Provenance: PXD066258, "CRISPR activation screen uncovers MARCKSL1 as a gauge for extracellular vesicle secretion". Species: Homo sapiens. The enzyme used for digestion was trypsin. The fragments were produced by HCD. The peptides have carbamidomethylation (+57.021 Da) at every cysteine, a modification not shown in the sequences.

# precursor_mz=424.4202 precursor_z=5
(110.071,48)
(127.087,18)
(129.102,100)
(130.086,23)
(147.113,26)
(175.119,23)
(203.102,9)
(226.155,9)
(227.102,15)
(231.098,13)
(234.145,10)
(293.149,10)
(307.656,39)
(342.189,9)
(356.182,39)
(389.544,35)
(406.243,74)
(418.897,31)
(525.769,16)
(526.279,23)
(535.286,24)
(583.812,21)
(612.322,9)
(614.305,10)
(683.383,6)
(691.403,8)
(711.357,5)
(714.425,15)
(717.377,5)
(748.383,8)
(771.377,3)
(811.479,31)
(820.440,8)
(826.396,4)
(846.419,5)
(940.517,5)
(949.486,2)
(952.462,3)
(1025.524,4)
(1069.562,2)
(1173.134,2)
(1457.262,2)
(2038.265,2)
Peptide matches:
1) GPQHPPPPSGPEEPGEKRPK - strong
Elemental formula: C93H144N28O29
Bond coverage: 9 of 19
Protein: Protein diaphanous homolog 3 (DIAPH3, Q9NSV4)
Species: Homo sapiens
Observed mass: 2117.065 Da
Stretches of unproven order: G1-P6, P8-S9, G15-P19
Assigned peaks:
(110.071,48) H immonium
(127.087,18) a2
(129.102,100) y1-H2O
(130.086,23) y1-NH3
(147.113,26) y1
(175.119,23) unassigned
(203.102,9) unassigned
(226.155,9) y2-H2O
(227.102,15) PE internal
(231.098,13) unassigned
(234.145,10) unassigned
(293.149,10) unassigned
(307.656,39) b6++
(342.189,9) unassigned
(356.182,39) b7++
(389.544,35) y10+++
(406.243,74) y7++
(418.897,31) unassigned
(525.769,16) unassigned
(526.279,23) y9-H2O++
(535.286,24) y9++
(583.812,21) y10++
(612.322,9) y11++
(614.305,10) b6
(683.383,6) unassigned
(691.403,8) unassigned
(711.357,5) b7
(714.425,15) y6
(717.377,5) unassigned
(748.383,8) unassigned
(771.377,3) unassigned
(811.479,31) y7
(820.440,8) unassigned
(826.396,4) unassigned
(846.419,5) unassigned
(940.517,5) y8
(949.486,2) unassigned
(952.462,3) b10
(1025.524,4) unassigned
(1069.562,2) y9
(1173.134,2) unassigned
(1457.262,2) unassigned
(2038.265,2) unassigned